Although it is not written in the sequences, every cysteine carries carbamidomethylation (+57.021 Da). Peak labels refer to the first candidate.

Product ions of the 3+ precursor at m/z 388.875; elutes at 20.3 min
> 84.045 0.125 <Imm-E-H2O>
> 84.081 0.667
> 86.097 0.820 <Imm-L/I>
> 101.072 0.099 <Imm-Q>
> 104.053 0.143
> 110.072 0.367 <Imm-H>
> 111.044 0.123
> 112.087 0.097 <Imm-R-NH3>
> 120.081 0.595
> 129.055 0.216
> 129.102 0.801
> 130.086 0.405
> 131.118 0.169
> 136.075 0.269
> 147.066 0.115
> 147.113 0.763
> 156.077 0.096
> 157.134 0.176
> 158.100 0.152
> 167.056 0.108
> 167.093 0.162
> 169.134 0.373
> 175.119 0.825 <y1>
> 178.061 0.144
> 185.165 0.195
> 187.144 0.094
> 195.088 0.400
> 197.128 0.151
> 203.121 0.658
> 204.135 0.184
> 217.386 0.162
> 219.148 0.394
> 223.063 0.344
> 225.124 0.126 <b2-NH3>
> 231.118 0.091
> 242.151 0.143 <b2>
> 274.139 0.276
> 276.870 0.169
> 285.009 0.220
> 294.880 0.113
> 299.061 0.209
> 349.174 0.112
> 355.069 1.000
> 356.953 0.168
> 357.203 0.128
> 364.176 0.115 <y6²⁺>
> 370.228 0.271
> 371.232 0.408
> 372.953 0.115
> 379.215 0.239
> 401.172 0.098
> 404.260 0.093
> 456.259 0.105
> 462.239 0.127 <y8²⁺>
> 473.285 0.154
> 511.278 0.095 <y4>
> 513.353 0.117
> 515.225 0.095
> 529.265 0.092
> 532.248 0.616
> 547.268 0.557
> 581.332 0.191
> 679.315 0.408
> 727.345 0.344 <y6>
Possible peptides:
1) IQPVSEHQAR 90%
Modified residues: none | Chemical formula: C49H81N17O16 | Calculated mass: 1163.6047 Da | Explained intensity: 19% | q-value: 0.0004 | Species: Mus musculus | Stretches of unproven order: I1-Q2, P3-V4, S5-E6, H7-A9

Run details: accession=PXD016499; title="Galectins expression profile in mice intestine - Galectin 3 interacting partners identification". Organism of origin: Mus musculus. Peptides were produced with trypsin as the protease. Fragmentation was done with HCD.